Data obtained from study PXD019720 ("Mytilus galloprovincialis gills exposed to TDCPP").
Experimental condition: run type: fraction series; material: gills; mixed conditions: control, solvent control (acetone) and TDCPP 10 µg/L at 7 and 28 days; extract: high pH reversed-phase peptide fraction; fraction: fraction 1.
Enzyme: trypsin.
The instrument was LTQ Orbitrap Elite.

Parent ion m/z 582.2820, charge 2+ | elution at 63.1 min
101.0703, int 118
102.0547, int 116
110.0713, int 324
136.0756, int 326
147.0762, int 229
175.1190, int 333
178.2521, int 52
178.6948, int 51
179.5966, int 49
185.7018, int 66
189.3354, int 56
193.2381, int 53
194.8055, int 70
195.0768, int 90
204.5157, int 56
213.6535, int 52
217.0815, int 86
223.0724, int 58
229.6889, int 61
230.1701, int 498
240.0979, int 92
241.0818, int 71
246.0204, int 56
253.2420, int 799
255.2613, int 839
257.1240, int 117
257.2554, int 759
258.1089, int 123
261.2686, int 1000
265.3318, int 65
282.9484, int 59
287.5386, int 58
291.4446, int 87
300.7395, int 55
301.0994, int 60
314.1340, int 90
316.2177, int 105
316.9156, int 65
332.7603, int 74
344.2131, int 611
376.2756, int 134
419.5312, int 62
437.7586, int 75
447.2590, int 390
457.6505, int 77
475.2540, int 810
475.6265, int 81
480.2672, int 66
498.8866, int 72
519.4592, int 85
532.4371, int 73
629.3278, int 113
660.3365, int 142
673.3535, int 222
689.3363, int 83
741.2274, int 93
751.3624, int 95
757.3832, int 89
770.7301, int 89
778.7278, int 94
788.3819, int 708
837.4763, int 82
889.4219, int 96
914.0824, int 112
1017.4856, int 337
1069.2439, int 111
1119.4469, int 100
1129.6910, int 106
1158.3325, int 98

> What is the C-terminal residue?
Glutamine, symbol Q.

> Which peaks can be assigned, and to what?
147.0762: y1 +Q
344.2131: b1 +(+229.16)-N
475.2540: b2 +M
673.3535: b4 +PT
788.3819: b5 +D
889.4219: b6 +T
1017.4856: b7 +Q
257.1240: y2-H2O
258.1089: y2-NH3
316.2177: a1
447.2590: a2
314.1340: PTD internal
101.0703: Q immonium
230.1701: whole tag

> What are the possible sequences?
#1 (+229.16)-NMPTDTQQ | strong, 95%